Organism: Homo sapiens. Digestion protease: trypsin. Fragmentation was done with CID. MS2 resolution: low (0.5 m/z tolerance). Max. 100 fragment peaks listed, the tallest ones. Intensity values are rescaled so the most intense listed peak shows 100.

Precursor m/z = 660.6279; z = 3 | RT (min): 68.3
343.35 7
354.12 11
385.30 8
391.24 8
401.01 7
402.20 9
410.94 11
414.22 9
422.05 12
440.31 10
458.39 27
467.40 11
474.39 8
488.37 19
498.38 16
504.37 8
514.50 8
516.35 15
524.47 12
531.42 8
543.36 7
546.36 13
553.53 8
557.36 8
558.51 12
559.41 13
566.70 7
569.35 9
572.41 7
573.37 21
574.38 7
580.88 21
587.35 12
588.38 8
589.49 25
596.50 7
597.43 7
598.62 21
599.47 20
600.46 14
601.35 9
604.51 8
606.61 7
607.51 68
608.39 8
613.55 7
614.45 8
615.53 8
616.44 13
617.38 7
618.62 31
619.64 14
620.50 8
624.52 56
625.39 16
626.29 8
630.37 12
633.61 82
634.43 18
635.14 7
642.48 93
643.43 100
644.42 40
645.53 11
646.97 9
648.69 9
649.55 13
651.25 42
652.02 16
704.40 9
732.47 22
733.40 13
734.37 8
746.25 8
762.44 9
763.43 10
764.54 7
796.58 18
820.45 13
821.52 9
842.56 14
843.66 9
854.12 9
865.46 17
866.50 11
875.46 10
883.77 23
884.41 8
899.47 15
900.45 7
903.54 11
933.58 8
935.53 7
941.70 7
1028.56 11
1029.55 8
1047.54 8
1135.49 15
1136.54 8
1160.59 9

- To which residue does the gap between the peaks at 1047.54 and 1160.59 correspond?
  The gap equals 113.05 and corresponds to leucine or isoleucine (L/I), which has a residue mass of 113.08.

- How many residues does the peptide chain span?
  16 residues.

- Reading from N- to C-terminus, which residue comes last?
  Arginine, symbol R.

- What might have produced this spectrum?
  {"VDC[Propionamide]TQHYELC[Carbamidomethyl]SGNQVR": "good, 85%"}

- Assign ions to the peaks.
  402.20  y3
467.40  y8 2+
516.35  y4
524.47  b8 2+
573.37  y5
574.38  y5 isotope
580.88  b9 2+
613.55  y10 2+
704.40  b11 2+
796.58  y13 2+
820.45  y7
821.52  y7 isotope
854.12  b14 2+
903.54  b15 2+
933.58  y8
1047.54  b8
1160.59  b9